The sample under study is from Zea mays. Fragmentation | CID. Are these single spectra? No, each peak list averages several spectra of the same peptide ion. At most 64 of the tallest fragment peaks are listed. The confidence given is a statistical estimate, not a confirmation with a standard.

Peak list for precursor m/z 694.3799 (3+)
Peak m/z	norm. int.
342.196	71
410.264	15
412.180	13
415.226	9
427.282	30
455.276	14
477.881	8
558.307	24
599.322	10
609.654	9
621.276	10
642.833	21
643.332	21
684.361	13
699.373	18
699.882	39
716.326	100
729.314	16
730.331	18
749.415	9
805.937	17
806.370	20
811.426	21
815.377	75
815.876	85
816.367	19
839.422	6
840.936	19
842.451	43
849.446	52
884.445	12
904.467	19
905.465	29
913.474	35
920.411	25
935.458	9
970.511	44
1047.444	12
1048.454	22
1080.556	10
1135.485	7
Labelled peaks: 558.31 is y4, 842.45 is y7, 970.51 is y8, 599.32 is y10^2, 642.83 is y11^2, 699.37 is y12^2, 805.94 is y14^2, 849.45 is y15^2, 913.47 is y16^2, 684.36 is b7, 904.47 is b17^2, 840.94 is y15-NH3^2, 643.33 is y11^2 M+1
Top hit: AALQSNVLSNLQNGLFHVR (confidence 99%)
Mods: none | Formula: C91H149N29O27 | Theoretical neutral mass: 2080.1178 Da | Bond coverage: 10 of 18 | Order not shown by the fragments: A1-L3, N6-V7, N10-L11, N13-L15, F16-H17, V18-R19